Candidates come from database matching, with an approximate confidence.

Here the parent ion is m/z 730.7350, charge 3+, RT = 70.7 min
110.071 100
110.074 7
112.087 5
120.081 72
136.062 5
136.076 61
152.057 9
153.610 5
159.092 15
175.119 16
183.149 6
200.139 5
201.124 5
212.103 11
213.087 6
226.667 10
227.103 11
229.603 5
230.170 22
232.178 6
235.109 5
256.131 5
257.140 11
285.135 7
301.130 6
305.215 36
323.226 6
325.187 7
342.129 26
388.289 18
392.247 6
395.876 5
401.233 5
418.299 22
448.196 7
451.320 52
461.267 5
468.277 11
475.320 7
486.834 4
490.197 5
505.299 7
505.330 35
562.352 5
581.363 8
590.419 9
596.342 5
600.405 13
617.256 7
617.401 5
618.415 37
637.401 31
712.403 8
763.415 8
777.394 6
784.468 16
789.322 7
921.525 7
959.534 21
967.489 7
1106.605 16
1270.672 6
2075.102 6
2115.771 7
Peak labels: 451.320 is y1 | 637.401 is y2 | 784.468 is y3 | 921.525 is y4 | 461.267 is y4++ | 418.299 is b1 | 505.330 is b2 | 618.415 is b3 | 959.534 is b6 | 1106.605 is b7 | 777.394 is b10++ | 600.405 is b3-H2O | 590.419 is a3 | 201.124 is int SL | 227.103 is int PE | 257.140 is int HF-CO | 285.135 is int HF | 301.130 is int YH | 342.129 is int PED | 448.196 is int FYH | 789.322 is int PEDFYH | 110.071 is Imm-H | 120.081 is Imm-F | 136.076 is Imm-Y | 159.092 is Imm-W | 305.215 is cleaved tag
Sequences that fit:
* (+304.21)-LSLPEDFYHFWK(+304.21) (secure)
Molecular formula: C95[13C]14H154N18[15N]4O25
Calculated monoisotopic mass: 2189.1807 Da
Matched intensity: 69%
Backbone bonds with an ion: 9 of 11

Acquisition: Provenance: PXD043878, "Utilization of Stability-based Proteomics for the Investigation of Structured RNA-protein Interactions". Organism of origin: Homo sapiens. Recorded for this sample: strain: LNCaP; material: nuclear lysate. Digested with trypsin. The measurements used Orbitrap Exploris 480 as the mass spectrometer and HCD for fragmentation.